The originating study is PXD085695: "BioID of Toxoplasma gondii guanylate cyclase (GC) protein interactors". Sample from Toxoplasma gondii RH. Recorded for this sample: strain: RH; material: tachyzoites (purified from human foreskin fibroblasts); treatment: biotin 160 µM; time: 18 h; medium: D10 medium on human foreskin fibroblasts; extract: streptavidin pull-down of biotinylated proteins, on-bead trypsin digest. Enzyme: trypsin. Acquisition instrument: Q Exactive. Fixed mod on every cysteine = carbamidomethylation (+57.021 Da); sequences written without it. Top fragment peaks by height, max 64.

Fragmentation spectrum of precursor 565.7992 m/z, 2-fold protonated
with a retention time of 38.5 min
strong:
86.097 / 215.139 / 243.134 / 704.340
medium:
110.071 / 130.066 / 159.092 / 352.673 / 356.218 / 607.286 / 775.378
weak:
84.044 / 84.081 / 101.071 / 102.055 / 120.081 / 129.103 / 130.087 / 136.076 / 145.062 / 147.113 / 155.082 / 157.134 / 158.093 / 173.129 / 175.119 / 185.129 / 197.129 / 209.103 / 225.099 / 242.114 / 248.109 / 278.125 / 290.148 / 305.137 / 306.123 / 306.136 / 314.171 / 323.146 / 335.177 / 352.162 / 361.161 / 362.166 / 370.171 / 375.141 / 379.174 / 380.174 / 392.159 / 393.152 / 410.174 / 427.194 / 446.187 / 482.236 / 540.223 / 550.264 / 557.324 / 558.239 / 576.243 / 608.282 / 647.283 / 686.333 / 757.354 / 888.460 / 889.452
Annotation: {"b(2)+": 243.134, "L/I immonium": 86.097, "y(7)+": 704.340, "a(2)+": 215.139, "y(8)+": 775.378, "y(7)++": 352.673, "b(3)+": 356.218, "y(6)+": 607.286, "y(1)-H2O+": 129.103, "E-H2O immonium": 84.044, "y(9)+": 888.460, "internal IA-CO": 157.134, "y(3)+": 335.177, "internal PGSQ": 370.171, "E immonium": 102.055, "y(1)+": 147.113, "internal IA": 185.129, "K-NH3 immonium": 84.081, "y(5)+": 550.264, "internal PGSQGM": 558.239, "internal GS": 145.062, "y(7)-H2O+": 686.333, "Q immonium": 101.071, "internal PGS": 242.114, "internal EIA": 314.171, "y(1)-NH3+": 130.087, "internal PGSQG": 427.194, "internal PG": 155.082}
Proposed peptide: LEIAPGSQGMK - 99%
Elemental formula: C48H83N13O16S; Calculated mass: 1129.5801 Da; Precursor error: +3.3 ppm; Protein's organism: Toxoplasma gondii; Residues whose order the peaks leave open: L1-E2, S7-Q8, G9-M10